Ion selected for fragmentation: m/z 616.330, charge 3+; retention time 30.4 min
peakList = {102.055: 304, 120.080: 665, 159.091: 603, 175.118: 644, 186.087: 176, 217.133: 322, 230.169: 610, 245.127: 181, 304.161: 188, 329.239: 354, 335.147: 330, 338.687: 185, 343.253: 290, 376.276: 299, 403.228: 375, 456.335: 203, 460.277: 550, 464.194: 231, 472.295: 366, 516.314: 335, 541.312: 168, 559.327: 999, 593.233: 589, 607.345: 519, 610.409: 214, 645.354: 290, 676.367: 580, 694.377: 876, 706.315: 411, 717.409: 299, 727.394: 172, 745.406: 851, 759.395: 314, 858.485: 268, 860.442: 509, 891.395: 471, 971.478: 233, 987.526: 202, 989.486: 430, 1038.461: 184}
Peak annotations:
mz,ion
102.055,immonium E
159.091,immonium W
175.118,y1
230.169,intact tag
304.161,y2
343.253,b1
403.228,y3
472.295,b2
516.314,y4
541.312,b3-H2O
559.327,b3
645.354,y5
717.409,a4
727.394,b4-H2O
745.406,b4
759.395,y6
858.485,b5
860.442,y7
971.478,y8-H2O
987.526,b6
989.486,y8
Rank 1: [TMT6plex]-IESWLETNELVER
Estimated confidence: 99%
Modified residues: a TMT 6/10/11-plex tag on the N-terminus; Elemental formula: C79[13C]4H132N19[15N]O27; Matched intensity: 54%; Cleavages seen: 12 of 12; From protein: (E3-independent) E2 ubiquitin-conjugating enzyme (UBE2O, A0A8V1ACU3); Residues: 1115-1127; Observed mass: 1845.968 Da; Stretches of unproven order: none

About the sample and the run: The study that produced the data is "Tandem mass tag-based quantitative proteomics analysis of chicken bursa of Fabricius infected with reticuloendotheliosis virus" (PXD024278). The sample was sourced from Gallus gallus. Cleavage enzyme: trypsin. The peptide ions were fragmented by HCD; the mass spectrometer was Q Exactive Plus.